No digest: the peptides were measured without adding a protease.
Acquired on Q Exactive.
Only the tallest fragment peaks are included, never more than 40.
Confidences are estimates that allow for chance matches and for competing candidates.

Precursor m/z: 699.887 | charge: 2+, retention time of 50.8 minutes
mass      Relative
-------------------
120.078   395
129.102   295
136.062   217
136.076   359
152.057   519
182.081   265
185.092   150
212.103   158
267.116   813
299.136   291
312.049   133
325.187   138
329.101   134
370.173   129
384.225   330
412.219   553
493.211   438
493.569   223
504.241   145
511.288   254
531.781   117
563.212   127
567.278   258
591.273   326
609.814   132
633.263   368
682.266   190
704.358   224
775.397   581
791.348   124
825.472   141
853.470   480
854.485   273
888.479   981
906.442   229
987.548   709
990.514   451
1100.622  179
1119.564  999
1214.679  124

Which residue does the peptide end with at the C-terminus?
The residue is aspartate (D).

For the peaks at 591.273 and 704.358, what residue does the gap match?
Observed 113.085, residue mass 113.084, matched to leucine or isoleucine (L/I).

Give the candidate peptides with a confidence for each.
1. SPNIVIALSGNKAD (0.99)

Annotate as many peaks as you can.
y5+ at 504.241; y6+ at 591.273; y7+ at 704.358; y8+ at 775.397; y9+ at 888.479; y10+ at 987.548; y11+ at 1100.622; y12+ at 1214.679; b2+ at 185.092; b3+ at 299.136; b4+ at 412.219; b5+ at 511.288; a4+ at 384.225; internal PNI at 325.187

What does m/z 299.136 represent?
Ion: b3+. m/z: 299.136. Corresponds to the first 3 residues (SPN), charge 1+.

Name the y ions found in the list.
y5, y6, y7, y8, y9, y10, y11 and y12.